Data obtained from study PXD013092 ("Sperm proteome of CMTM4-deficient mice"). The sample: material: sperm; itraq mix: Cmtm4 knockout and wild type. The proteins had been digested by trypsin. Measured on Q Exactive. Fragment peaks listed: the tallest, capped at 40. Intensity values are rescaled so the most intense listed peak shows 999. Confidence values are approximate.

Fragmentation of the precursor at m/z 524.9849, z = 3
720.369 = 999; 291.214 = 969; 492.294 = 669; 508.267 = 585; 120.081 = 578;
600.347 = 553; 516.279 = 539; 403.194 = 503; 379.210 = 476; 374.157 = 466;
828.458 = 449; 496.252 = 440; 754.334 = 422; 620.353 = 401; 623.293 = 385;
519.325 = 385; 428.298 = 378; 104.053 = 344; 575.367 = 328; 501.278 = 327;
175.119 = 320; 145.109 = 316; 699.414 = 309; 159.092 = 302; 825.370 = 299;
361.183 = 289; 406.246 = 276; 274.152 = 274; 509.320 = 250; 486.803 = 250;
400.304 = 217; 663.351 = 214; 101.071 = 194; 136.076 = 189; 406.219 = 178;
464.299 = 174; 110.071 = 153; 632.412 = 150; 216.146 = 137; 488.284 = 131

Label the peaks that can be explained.
291.214 (y1+ +K[iTRAQ4plex]), 406.246 (y2+ +D), 519.325 (y3+ +L), 632.412 (y4+ +L), 501.278 (b3+ +[iTRAQ4plex]-NIE), 600.347 (b4+ +V), 699.414 (b5+ +V), 828.458 (b6+ +E), 145.109 (intact tag)

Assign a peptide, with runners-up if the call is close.
[iTRAQ4plex]-NIEVVELLLDK[iTRAQ4plex]
ID confidence: almost certain, 99%

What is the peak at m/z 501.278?
m/z: 501.278 | Ion: b3+ | Description: the first 3 residues (NIE), charge 1+

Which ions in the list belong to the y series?
y1, y2, y3 and y4.

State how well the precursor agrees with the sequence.
That is an error of -3.1 ppm, since the calculated m/z is 524.9865.